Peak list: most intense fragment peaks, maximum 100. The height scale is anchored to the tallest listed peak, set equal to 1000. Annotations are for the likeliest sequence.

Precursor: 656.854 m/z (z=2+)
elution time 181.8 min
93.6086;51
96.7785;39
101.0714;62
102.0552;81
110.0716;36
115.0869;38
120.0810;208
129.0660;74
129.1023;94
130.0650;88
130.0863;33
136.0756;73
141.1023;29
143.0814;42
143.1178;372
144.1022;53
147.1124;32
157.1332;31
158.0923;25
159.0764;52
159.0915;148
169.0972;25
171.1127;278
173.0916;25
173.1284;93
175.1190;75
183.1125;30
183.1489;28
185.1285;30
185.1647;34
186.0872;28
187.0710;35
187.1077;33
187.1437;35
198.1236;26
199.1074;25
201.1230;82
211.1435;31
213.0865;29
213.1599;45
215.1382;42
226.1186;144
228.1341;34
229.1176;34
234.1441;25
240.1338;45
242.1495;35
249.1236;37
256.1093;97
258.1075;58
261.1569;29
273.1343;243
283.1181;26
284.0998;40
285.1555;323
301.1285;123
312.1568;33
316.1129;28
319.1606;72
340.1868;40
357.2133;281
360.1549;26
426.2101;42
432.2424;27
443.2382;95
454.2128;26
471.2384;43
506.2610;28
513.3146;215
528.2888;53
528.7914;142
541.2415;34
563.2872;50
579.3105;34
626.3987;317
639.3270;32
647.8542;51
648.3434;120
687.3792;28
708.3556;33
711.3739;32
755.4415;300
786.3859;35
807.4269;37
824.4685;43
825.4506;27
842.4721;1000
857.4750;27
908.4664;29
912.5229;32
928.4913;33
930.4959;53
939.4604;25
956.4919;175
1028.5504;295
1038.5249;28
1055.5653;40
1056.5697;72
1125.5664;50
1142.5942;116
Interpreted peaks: {"y3+ +PQL": 357.21, "y4+ +R": 513.31, "y5+ +L": 626.40, "y6+ +E": 755.44, "y7+ +S": 842.47, "y8+ +W": 1028.55, "y9+ +N": 1142.59, "b2+ +GL": 171.11, "b3+ +N": 285.16, "b4+ +W": 471.24, "b8+": 956.49, "y2-H2O+": 242.15, "y3-NH3+": 340.19, "y7-H2O+": 824.47, "y7-NH3+": 825.45, "y8-NH3++": 506.26, "y9-NH3+": 1125.57, "y9-NH3++": 563.29, "b4-NH3+": 454.21, "b5-NH3+": 541.24, "b8-NH3+": 939.46, "a2+": 143.12, "a4+": 443.24, "a8+": 928.49, "p-H2O++": 647.85, "p-NH3++": 648.34, "int(PQ-CO)": 198.12, "int(PQ)": 226.12, "int(LN)": 228.13, "int(NW-CO)": 273.13, "int(NW)": 301.13, "imm(Q)": 101.07, "imm(E)": 102.06, "imm(W)": 159.09}
Best match: GLNWSELRPQL
How sure: almost certain
Mods: none; Molecular formula: C59H93N17O17; Calculated monoisotopic mass: 1311.6935 Da; Explained intensity: 63%; Backbone bonds with an ion: 7 of 10; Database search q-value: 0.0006; Cleavage: one end was not made by the enzyme; Order not fixed by the main ion series: G1-L2, P9-L11

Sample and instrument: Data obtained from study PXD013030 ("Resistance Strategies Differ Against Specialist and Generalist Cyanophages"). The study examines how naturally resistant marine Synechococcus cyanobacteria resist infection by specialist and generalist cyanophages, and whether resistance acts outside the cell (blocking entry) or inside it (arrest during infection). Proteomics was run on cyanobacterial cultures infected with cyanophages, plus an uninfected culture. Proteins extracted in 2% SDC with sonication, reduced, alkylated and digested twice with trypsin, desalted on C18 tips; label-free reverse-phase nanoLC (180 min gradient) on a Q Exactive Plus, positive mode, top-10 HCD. Recorded for this sample: organism: Synechococcus; treatment: cyanophage infection. Protein digestion was performed with trypsin. Fragmentation: HCD.